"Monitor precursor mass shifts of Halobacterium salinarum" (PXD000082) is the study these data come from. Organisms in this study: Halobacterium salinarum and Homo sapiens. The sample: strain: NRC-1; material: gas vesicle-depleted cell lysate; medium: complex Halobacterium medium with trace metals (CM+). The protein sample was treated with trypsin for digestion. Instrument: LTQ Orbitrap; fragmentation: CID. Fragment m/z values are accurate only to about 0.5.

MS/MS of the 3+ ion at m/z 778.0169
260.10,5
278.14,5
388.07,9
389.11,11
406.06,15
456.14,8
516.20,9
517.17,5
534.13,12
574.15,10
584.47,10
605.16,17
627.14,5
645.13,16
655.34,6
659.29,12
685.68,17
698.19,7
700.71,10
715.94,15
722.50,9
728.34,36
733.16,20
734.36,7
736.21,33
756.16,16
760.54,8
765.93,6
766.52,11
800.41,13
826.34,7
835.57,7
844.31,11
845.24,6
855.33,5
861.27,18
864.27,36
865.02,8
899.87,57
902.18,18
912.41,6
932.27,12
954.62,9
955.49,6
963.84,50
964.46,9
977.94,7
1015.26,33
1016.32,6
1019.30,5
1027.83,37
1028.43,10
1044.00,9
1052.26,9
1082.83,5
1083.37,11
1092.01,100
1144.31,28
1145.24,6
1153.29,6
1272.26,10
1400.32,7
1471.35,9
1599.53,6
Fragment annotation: 605.16: y5+ | 1015.26: y9+ | 1144.31: y10+ | 1272.26: y12+ | 700.71: y13++ | 1471.35: y14+ | 736.21: y14++ | 861.27: b8+ | 932.27: b9+ | 659.29: b13++ | 715.94: b14++ | 864.27: b17++ | 756.16: b15-H2O++ | 855.33: b17-H2O++ | 902.18: y8+ or y17++ | 1016.32: y9+ isotope | 1145.24: y10+ isotope
Best hit: DPDSDTDDAQAGEIVTPEITSR, uncertain
Measured neutral mass: 2331.029 Da